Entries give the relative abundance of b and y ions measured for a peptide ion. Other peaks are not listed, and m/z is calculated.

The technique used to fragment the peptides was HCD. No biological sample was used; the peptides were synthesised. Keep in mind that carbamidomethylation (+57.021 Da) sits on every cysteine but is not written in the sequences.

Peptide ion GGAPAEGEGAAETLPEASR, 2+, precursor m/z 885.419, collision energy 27
peak_mz: 175.1190 | rel: 0.020 | annotation: y1
peak_mz: 186.0873 | rel: 0.010 | annotation: b3
peak_mz: 262.1510 | rel: 0.040 | annotation: y2
peak_mz: 283.1401 | rel: 0.030 | annotation: b4
peak_mz: 333.1881 | rel: 0.050 | annotation: y3
peak_mz: 354.1772 | rel: 0.060 | annotation: b5
peak_mz: 462.2307 | rel: 0.010 | annotation: y4
peak_mz: 483.2198 | rel: 0.130 | annotation: b6
peak_mz: 540.2413 | rel: 0.030 | annotation: b7
peak_mz: 559.2834 | rel: 0.530 | annotation: y5
peak_mz: 669.2839 | rel: 0.090 | annotation: b8
peak_mz: 672.3675 | rel: 0.100 | annotation: y6
peak_mz: 708.8337 | rel: 0.020 | annotation: y14++
peak_mz: 726.3053 | rel: 0.030 | annotation: b9
peak_mz: 773.4152 | rel: 0.130 | annotation: y7
peak_mz: 792.8787 | rel: 1.000 | annotation: y16++
peak_mz: 797.3424 | rel: 0.080 | annotation: b10
peak_mz: 828.3972 | rel: 0.070 | annotation: y17++
peak_mz: 868.3795 | rel: 0.050 | annotation: b11
peak_mz: 902.4578 | rel: 0.150 | annotation: y8
peak_mz: 973.4949 | rel: 0.220 | annotation: y9
peak_mz: 997.4221 | rel: 0.040 | annotation: b12
peak_mz: 1044.5320 | rel: 0.070 | annotation: y10
peak_mz: 1098.4698 | rel: 0.030 | annotation: b13
peak_mz: 1101.5535 | rel: 0.270 | annotation: y11
peak_mz: 1211.5538 | rel: 0.090 | annotation: b14
peak_mz: 1230.5961 | rel: 0.070 | annotation: y12
peak_mz: 1287.6176 | rel: 0.280 | annotation: y13
peak_mz: 1416.6602 | rel: 0.090 | annotation: y14
peak_mz: 1487.6973 | rel: 0.040 | annotation: y15
peak_mz: 1584.7500 | rel: 0.020 | annotation: y16

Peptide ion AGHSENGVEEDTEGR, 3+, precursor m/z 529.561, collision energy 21
peak_mz: 175.1190 | rel: 0.020 | annotation: y1
peak_mz: 231.6190 | rel: 0.040 | annotation: y4++
peak_mz: 232.1404 | rel: 0.210 | annotation: y2
peak_mz: 266.1248 | rel: 0.010 | annotation: b3
peak_mz: 289.1324 | rel: 0.040 | annotation: y5++
peak_mz: 327.1355 | rel: 0.090 | annotation: b7++
peak_mz: 353.6537 | rel: 0.140 | annotation: y6++
peak_mz: 361.1830 | rel: 0.230 | annotation: y3
peak_mz: 376.6697 | rel: 0.450 | annotation: b8++
peak_mz: 418.1750 | rel: 0.300 | annotation: y7++
peak_mz: 441.1910 | rel: 0.400 | annotation: b9++
peak_mz: 462.2307 | rel: 0.330 | annotation: y4
peak_mz: 467.7093 | rel: 0.050 | annotation: y8++
peak_mz: 482.1994 | rel: 0.030 | annotation: b5
peak_mz: 496.2200 | rel: 0.010 | annotation: y9++
peak_mz: 505.7123 | rel: 0.210 | annotation: b10++
peak_mz: 563.2258 | rel: 0.190 | annotation: b11++
peak_mz: 577.2576 | rel: 0.600 | annotation: y5
peak_mz: 596.2423 | rel: 0.060 | annotation: b6
peak_mz: 613.7496 | rel: 0.100 | annotation: b12++
peak_mz: 653.2638 | rel: 0.650 | annotation: b7
peak_mz: 678.2709 | rel: 0.020 | annotation: b13++
peak_mz: 706.3002 | rel: 0.670 | annotation: y6
peak_mz: 752.3322 | rel: 0.580 | annotation: b8
peak_mz: 835.3428 | rel: 1.000 | annotation: y7
peak_mz: 881.3748 | rel: 0.190 | annotation: b9
peak_mz: 1010.4174 | rel: 0.020 | annotation: b10
peak_mz: 1125.4443 | rel: 0.010 | annotation: b11

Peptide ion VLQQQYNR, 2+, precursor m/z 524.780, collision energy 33
peak_mz: 175.1190 | rel: 0.130 | annotation: y1
peak_mz: 213.1598 | rel: 0.180 | annotation: b2
peak_mz: 289.1619 | rel: 0.160 | annotation: y2
peak_mz: 341.2183 | rel: 0.070 | annotation: b3
peak_mz: 418.7041 | rel: 0.050 | annotation: y6++
peak_mz: 452.2252 | rel: 0.270 | annotation: y3
peak_mz: 469.2769 | rel: 0.010 | annotation: b4
peak_mz: 475.2462 | rel: 0.040 | annotation: y7++
peak_mz: 580.2838 | rel: 0.390 | annotation: y4
peak_mz: 708.3423 | rel: 0.760 | annotation: y5
peak_mz: 836.4009 | rel: 1.000 | annotation: y6
peak_mz: 949.4850 | rel: 0.170 | annotation: y7

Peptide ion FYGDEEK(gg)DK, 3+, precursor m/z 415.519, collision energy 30
peak_mz: 147.1128 | rel: 0.290 | annotation: y1
peak_mz: 252.6425 | rel: 0.040 | annotation: y3++
peak_mz: 262.1397 | rel: 0.780 | annotation: y2
peak_mz: 311.1390 | rel: 0.410 | annotation: b2
peak_mz: 368.1605 | rel: 0.150 | annotation: b3
peak_mz: 439.1985 | rel: 0.320 | annotation: y6++
peak_mz: 467.7093 | rel: 0.070 | annotation: y7++
peak_mz: 483.1874 | rel: 0.210 | annotation: b4
peak_mz: 504.2776 | rel: 1.000 | annotation: y3
peak_mz: 549.2409 | rel: 0.110 | annotation: y8++
peak_mz: 633.3203 | rel: 0.540 | annotation: y4
peak_mz: 762.3628 | rel: 0.410 | annotation: y5
peak_mz: 877.3898 | rel: 0.700 | annotation: y6
peak_mz: 934.4113 | rel: 0.570 | annotation: y7